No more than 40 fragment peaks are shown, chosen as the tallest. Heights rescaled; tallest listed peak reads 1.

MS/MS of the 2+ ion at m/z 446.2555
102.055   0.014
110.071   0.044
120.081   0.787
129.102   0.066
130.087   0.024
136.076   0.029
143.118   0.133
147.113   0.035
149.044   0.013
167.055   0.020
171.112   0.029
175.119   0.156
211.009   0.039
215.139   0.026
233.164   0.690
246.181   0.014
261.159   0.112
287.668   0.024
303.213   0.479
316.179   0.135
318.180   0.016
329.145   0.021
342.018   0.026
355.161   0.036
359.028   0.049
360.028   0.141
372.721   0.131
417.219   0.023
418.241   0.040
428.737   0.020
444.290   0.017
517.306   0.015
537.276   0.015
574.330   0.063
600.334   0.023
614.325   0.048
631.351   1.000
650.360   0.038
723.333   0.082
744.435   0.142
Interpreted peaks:
175.119  y1 +R
303.213  y2 +K
418.241  y3 +D
517.306  y4 +V
574.330  y5 +G
287.668  y5^2
631.351  y6 +G
316.179  y6^2
744.435  y7 +L
372.721  y7^2
261.159  b2 +FL
318.180  b3 +G
614.325  y6-NH3
233.164  a2
143.118  int LG-CO
171.112  int LG
329.145  int GGVD
120.081  imm(F)
What it could be: {"FLGGVDKR": "99%"}
Mods: none; Chemical formula: C40H66N12O11; Explained intensity: 84%; Backbone bonds with an ion: 7 of 7; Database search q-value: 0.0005; From protein: ADP/ATP translocase 2 (Slc25a5, P51881); Protein's organism: Mus musculus; Termini: one end was not made by the enzyme; Stretches of unproven order: none

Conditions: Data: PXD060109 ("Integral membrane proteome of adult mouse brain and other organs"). Material from Mus musculus was analysed. Sample conditions: genotype: wild type; material: intestine; extract: integral membrane fraction (carbonate-extracted); time: adult. Proteins were digested with trypsin.